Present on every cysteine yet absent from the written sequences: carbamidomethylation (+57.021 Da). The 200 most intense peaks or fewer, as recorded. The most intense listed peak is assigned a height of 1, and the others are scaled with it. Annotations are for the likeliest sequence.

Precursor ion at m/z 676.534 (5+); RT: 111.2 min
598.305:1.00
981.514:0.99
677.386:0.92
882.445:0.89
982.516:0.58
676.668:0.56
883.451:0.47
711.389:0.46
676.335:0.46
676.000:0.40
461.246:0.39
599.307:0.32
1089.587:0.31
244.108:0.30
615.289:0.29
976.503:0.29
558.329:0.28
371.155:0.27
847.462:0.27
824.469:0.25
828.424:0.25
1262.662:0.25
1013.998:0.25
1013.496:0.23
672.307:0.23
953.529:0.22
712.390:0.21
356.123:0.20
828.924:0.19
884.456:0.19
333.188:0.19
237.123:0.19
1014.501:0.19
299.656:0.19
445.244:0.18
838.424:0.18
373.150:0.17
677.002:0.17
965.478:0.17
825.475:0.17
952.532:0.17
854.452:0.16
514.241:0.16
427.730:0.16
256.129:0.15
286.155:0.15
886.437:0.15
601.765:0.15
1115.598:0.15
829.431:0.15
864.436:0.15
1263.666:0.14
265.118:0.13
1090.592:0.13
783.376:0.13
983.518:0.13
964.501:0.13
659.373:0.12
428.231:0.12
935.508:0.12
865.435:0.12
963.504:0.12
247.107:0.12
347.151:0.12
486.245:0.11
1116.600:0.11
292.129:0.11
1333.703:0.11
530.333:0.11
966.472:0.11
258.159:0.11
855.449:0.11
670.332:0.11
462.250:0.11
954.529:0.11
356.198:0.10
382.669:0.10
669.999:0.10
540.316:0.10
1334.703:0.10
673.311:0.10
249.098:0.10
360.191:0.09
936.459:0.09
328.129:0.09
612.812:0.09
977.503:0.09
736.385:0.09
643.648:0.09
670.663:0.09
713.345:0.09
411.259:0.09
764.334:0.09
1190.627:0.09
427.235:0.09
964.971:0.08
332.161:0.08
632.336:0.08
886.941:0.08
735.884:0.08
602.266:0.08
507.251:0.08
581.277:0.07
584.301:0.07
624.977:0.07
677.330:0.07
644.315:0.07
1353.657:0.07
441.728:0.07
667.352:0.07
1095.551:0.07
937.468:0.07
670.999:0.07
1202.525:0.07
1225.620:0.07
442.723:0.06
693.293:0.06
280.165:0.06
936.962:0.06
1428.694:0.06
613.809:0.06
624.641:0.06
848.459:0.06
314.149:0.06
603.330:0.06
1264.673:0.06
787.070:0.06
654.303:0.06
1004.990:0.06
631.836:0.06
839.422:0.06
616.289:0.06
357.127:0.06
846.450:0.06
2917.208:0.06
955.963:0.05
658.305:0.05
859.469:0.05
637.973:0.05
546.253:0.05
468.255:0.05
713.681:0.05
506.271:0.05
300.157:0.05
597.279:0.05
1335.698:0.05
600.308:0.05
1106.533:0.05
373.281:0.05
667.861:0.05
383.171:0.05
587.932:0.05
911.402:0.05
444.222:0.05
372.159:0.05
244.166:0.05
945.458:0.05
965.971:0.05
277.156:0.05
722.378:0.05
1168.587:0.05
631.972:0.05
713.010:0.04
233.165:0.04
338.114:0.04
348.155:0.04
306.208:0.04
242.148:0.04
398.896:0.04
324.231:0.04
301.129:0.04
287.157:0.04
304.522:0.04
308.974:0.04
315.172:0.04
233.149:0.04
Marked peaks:
ion	m/z
y3	333.188
y4	461.246
y5	598.305
y5 2+	299.656
y6	711.389
y6 2+	356.198
y7	824.469
y8	952.532
y9	1115.598
y10	1262.662
y10 2+	631.836
y11	1333.703
y11 2+	667.352
y12 2+	735.884
y14 2+	828.424
y16 2+	936.459
y16 3+	624.641
y17 2+	964.971
y17 3+	643.648
y18 2+	1013.496
y20 2+	1106.533
b4	514.241
b5	615.289
b6	672.307
b8	882.445
b8 2+	441.728
b9	981.514
b10 2+	584.301
b11 2+	612.812
b12	1353.657
y2-H2O	258.159
y4-NH3	444.222
y5-NH3	581.277
y8-NH3	935.508
y8-NH3 2+	468.255
y17-H2O 2+	955.963
y18-NH3 2+	1004.990
b5-H2O	597.279
b6-H2O	654.303
b8-H2O	864.436
b9-H2O	963.504
a4	486.245
a6	644.315
a8	854.452
internal QL	242.148
internal WG	244.108
internal TGP	256.129
internal VW	286.155
internal YQ	292.129
internal YH	301.129
internal PGTN(deam)	371.155
internal WGE	373.150
internal VW M+1	287.157
y5 2+ M+1	300.157
internal PGTN(deam) M+1	372.159
y4 M+1	462.250
y5 M+1	599.307
y5 M+2	600.308
b5 M+1	616.289
y16 3+ M+1	624.977
y10 2+ M+1	632.336
b6 M+1	673.311
y6 M+1	712.390
y12 2+ M+1	736.385
y7 M+1	825.475
y14 2+ M+1	828.924
y14 2+ M+2	829.431
a8 M+1	855.449
b8-H2O M+1	865.435
b8 M+1	883.451
b8 M+2	884.456
y16 2+ M+1	936.962
y16 2+ M+2	937.468
b9-H2O M+1	964.501
y17 2+ M+1	965.478
y17 2+ M+2	965.971
b9 M+1	982.516
b9 M+2	983.518
y18 2+ M+1	1013.998
y18 2+ M+2	1014.501
y9 M+1	1116.600
y10 M+1	1263.666
y10 M+2	1264.673
y11 M+1	1334.703
y11 M+2	1335.698
Leading candidate: VNYHTGPIVWGEPGTN(deam)GQHAFYQLIHQGTR
Match confidence: 98%
Next best: none found
Theoretical neutral mass: 3377.6330 Da | Bonds covered: 21 of 29 | Observed mass: 3377.634 Da | Residues whose order the peaks leave open: V1-H4, P7-I8, T15-N16, G17-Q18, G28-R30

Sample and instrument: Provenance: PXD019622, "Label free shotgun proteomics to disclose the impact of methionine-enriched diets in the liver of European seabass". Organism: Dicentrarchus labrax. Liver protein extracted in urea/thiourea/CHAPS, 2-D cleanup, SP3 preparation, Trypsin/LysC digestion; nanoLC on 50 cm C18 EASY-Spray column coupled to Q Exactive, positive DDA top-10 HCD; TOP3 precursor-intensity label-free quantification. The sample: material: liver; time: 85 days of feeding. For digestion, trypsin was used. Run on Q Exactive.